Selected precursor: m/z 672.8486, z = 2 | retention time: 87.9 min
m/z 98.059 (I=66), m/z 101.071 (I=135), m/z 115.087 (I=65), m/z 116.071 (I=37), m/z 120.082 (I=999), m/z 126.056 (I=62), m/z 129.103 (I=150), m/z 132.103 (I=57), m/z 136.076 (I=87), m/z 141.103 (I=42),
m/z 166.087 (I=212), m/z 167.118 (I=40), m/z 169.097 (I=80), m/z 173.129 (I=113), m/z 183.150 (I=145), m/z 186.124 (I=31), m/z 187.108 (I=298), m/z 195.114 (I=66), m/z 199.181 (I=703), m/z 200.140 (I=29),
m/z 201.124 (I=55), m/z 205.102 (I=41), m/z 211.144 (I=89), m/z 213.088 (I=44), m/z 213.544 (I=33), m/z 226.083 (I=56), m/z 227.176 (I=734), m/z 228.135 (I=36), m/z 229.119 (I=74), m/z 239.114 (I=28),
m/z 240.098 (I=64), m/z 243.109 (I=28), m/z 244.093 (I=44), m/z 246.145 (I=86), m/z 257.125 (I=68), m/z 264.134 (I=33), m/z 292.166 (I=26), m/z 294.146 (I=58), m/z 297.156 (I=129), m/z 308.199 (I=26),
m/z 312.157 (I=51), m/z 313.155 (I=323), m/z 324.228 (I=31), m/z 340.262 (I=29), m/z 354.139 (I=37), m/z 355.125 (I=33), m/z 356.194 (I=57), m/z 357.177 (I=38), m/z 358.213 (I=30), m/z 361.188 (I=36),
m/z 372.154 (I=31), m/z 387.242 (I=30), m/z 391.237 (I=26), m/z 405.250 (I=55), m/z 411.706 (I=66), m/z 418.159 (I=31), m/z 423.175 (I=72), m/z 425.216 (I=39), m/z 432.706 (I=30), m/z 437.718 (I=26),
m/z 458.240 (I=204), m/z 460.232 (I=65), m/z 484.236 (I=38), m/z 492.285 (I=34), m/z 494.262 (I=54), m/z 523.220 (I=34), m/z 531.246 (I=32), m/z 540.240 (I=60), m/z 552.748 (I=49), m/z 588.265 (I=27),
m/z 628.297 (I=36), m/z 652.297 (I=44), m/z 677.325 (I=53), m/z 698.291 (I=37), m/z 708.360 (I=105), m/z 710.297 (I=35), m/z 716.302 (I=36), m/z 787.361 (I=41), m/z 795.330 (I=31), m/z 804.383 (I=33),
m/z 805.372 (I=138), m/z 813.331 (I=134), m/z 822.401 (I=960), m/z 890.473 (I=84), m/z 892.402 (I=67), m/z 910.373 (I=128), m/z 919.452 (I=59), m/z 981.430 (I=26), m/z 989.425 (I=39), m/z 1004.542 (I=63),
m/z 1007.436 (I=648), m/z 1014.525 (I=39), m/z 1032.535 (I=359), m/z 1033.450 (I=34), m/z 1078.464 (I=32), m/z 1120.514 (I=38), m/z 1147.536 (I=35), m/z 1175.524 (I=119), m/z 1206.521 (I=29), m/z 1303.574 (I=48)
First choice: KYLSSENPLFF, probability 0.99
PTMs: none
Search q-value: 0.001
Protein: Zinc finger protein 654 (ZNF654, Q8IZM8)
Position in protein: 186-196
Species: Homo sapiens
Marked peaks:
- imm(F), 120.082
- imm(Y), 136.076
- y1, 166.087
- b2, 292.166
- y2, 313.155
- int PLF, 358.213
- b3-H2O, 387.242
- b3, 405.250
- b7^2, 411.706
- int SSEN, 418.159
- b8^2, 460.232
- b4, 492.285
- b6, 708.360
- b7-H2O, 804.383
- b7-NH3, 805.372
- b7, 822.401
- b8, 919.452
- a9, 1004.542
- b9-H2O, 1014.525
- b9, 1032.535

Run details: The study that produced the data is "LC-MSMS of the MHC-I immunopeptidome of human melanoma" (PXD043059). The biological source of the sample is Homo sapiens. Experimental condition: extract: MHC class I immunoprecipitated peptides. Enzyme field: none; sample not digested. Mass spectrometer used: orbitrap.